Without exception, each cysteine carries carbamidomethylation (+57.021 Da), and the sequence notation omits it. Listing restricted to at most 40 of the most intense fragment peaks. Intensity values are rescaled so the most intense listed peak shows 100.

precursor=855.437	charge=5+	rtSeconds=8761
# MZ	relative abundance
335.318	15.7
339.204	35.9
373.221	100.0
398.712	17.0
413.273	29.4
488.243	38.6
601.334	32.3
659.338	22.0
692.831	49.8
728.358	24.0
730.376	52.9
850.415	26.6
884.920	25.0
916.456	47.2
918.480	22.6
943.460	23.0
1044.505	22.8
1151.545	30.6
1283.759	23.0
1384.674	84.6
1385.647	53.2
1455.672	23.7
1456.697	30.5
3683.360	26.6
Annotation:
373.221  y3 +PTR
488.243  y4 +D
601.334  y5 +L
730.376  y6 +E
916.456  y7 +W
1044.505  y8 +Q
1384.674  y11 +PEN
692.831  y11(2+)
1455.672  y12 +A
728.358  y12(2+)
943.460  y16(2+)
413.273  b4
1283.759  b12
339.204  internal PAAV
Best candidate: VTVLLNKPVGYVSGQAEDGYEPAAVLFAPENQWELDPTR [90%]
Modified residues: none
Formula: C194H294N48O61
Calculated mass: 4272.1379 Da
Backbone bonds with an ion: 11 of 38
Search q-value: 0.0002
Protein match: Dual-specificity RNA pseudouridine synthase RluF (rsuA1, Q1LNG1)
Residues: 418-456
Species: Cupriavidus metallidurans

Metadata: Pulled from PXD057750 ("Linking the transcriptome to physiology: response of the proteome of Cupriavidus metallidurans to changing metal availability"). The sample is from Cupriavidus metallidurans CH34. Experimental condition: medium: Tris-buffered mineral salt medium with sodium gluconate. Peptides were produced with trypsin as the protease. Mass spectrometer Orbitrap Exploris 480, fragmentation HCD.